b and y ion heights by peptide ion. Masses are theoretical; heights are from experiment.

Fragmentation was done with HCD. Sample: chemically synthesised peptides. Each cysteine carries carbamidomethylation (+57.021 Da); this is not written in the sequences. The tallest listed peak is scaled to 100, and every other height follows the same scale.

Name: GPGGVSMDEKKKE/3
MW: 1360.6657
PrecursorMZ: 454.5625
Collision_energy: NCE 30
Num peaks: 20
148.060 4 y1
155.081 18 b2
212.103 6 b3
276.155 8 y2
331.198 8 y5++
368.193 1 b5
388.711 3 y6++
404.250 5 y3
454.231 9 y7++
497.747 29 y8++
532.345 5 y4
547.282 7 y9++
575.792 14 y10++
604.303 100 y11++
607.814 2 b12++
652.829 2 y12++
661.388 4 y5
776.415 8 y6
907.455 5 y7
994.487 9 y8

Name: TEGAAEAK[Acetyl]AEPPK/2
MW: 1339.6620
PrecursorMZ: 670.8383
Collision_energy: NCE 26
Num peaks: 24
147.113 3 y1
231.098 49 b2
244.166 8 y2
288.119 27 b3
341.218 100 y3
359.156 20 b4
430.193 9 b5
470.261 11 y4
491.764 4 y9++
541.298 13 y5
555.793 10 y11++
559.236 6 b6
620.314 3 y12++
630.273 5 b7
711.404 17 y6
782.441 35 y7
800.378 6 b8
871.416 5 b9
911.483 41 y8
982.520 58 y9
1000.458 20 b10
1053.557 11 y10
1097.511 2 b11
1110.579 83 y11

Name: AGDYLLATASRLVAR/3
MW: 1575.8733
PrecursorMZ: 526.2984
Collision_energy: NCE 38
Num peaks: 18
129.066 15 b2
175.119 21 y1
244.093 35 b3
246.156 3 y2
345.224 3 y3
351.224 2 y6++
386.743 4 y7++
407.156 4 b4
437.267 13 y8++
458.309 4 y4
472.785 51 y9++
520.240 2 b5
529.327 100 y10++
585.870 62 y11++
667.401 27 y12++
724.915 12 y13++
753.425 16 y14++
944.564 1 y9